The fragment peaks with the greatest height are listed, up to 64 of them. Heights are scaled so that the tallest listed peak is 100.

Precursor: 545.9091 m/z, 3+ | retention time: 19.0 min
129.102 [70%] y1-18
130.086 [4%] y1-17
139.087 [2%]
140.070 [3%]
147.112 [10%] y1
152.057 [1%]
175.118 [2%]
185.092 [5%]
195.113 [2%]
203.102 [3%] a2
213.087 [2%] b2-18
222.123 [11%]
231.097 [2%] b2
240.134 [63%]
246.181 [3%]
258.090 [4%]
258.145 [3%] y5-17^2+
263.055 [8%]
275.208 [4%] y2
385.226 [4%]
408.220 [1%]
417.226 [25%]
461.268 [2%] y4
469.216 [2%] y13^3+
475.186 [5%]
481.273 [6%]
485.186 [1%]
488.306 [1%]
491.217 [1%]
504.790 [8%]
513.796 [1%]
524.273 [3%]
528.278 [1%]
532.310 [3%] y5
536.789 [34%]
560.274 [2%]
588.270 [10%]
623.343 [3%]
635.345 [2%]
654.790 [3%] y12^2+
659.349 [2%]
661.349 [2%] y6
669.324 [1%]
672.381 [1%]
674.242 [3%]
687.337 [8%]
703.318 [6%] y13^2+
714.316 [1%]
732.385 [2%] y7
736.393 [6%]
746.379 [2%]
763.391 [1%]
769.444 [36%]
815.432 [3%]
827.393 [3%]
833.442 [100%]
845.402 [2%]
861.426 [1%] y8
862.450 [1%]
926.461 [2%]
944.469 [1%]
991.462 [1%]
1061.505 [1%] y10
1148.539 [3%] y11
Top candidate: ETPC[+57.0215]SAEEAEAADKK (prob. 90%)
PTMs: carbamidomethylation on C4
Molecular formula: C65H106N18O29S
Matched intensity: 24%
Cleavages seen: 11 of 14
Residues the ladder does not order: E1-T2, A6-E7, A12-D13

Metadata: Sample: Arabidopsis thaliana. Conditions of this sample: treatment: anti-FLAG immunoprecipitation. Digestion enzyme: trypsin. MS2 spectra: HCD, acquired on Orbitrap Fusion Lumos.